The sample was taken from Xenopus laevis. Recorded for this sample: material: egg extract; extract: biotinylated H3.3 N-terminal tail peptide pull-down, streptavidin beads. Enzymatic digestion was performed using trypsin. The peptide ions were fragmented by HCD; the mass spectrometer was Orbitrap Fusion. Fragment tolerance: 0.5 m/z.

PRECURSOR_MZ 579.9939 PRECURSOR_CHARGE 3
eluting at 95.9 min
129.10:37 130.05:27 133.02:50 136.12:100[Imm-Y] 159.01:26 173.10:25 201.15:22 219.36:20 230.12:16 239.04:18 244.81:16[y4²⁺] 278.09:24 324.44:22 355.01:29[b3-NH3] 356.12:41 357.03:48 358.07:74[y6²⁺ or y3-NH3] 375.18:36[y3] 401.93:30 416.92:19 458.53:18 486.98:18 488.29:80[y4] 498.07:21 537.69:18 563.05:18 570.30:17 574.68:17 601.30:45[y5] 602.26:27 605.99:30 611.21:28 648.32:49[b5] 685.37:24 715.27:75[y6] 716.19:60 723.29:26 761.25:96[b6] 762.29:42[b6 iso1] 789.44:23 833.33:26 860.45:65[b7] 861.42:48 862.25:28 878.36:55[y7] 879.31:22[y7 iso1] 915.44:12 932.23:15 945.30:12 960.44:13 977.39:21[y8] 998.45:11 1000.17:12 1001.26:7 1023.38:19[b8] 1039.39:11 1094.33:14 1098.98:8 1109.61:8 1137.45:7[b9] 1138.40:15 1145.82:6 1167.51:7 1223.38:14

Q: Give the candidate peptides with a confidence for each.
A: TNRFEIVYNLLSLR
Posterior probability: 0.99
Other candidates: -

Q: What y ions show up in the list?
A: y3, y4, y5, y6, y7 and y8.